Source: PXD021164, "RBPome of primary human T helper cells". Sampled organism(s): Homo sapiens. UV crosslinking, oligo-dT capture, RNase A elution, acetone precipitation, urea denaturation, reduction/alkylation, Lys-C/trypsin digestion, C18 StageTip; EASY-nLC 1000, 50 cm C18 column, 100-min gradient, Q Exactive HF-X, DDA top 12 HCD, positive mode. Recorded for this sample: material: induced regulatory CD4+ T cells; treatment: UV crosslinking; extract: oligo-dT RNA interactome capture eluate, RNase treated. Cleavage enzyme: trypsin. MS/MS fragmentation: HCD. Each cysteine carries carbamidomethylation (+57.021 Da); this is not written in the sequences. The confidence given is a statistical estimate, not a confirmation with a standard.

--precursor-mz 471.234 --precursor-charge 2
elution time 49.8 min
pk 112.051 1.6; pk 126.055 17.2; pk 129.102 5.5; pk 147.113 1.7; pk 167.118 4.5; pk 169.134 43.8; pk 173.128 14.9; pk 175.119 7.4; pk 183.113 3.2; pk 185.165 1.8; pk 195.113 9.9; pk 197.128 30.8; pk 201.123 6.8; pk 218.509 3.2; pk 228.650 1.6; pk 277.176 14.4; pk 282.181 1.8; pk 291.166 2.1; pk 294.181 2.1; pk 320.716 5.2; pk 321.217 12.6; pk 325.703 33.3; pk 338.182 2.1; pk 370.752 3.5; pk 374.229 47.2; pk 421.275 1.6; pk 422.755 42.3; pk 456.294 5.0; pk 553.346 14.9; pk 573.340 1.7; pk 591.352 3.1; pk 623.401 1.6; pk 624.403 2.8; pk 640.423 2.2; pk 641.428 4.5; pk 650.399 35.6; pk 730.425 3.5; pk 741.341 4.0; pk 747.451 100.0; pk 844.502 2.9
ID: SLSSFESGK
Confidence: fairly high
Other candidates: none in contention
Modifications: none
Matched intensity: 8%
Bond coverage: 3 of 8
Neutral mass: 940.453 Da
Explained peaks: 173.128 is a2, 201.123 is b2, 129.102 is y1-H2O, 741.341 is y7, 183.113 is b2-H2O, 291.166 is y3, 147.113 is y1